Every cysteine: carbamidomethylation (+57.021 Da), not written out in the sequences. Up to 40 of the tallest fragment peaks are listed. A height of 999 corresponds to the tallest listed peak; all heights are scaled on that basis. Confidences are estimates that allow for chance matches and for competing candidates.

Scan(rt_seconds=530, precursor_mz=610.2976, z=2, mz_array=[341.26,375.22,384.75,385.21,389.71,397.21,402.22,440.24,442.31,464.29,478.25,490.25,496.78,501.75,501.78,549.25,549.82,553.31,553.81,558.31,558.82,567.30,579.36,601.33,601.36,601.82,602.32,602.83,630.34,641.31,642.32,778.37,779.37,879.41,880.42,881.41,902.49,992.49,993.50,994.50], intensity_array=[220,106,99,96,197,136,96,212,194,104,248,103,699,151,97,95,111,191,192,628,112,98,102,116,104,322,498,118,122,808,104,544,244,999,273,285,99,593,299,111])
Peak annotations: 879.41 is y7, 641.31 is y5, 496.78 is y8(2+), 992.49 is y8, 778.37 is y6, 993.50 is y8 iso1, 880.42 is y7 iso1, 478.25 is y4, 779.37 is y6 iso1, 341.26 is b3, 440.24 is y7(2+), 389.71 is y6(2+), 442.31 is b4, 553.31 is y9(2+), 601.33 is precursor-H2O(2+), 642.32 is y5 iso1, 579.36 is b5
Top candidate: NIITHYNCGK
ID confidence: 99%
Modified residues: only the fixed ones | Mass error: -0.7 ppm | Matched intensity: 61% | From protein: Vacuolar morphogenesis protein 6 (VAM6, Q07468) | Location: 1009-1018 | Observed mass: 1218.581 Da

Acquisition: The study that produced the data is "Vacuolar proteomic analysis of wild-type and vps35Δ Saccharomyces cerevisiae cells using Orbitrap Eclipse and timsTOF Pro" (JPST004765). The sample is from Saccharomyces cerevisiae. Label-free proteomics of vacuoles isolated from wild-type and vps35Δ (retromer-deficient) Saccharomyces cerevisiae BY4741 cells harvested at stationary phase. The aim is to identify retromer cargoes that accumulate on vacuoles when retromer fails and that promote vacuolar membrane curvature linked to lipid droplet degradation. The sample: strain: BY4741; material: isolated vacuoles; genotype: vps35 deletion; time: stationary phase. The protein sample was treated with trypsin for digestion. The fragment scans are low resolution (about ±0.5 m/z).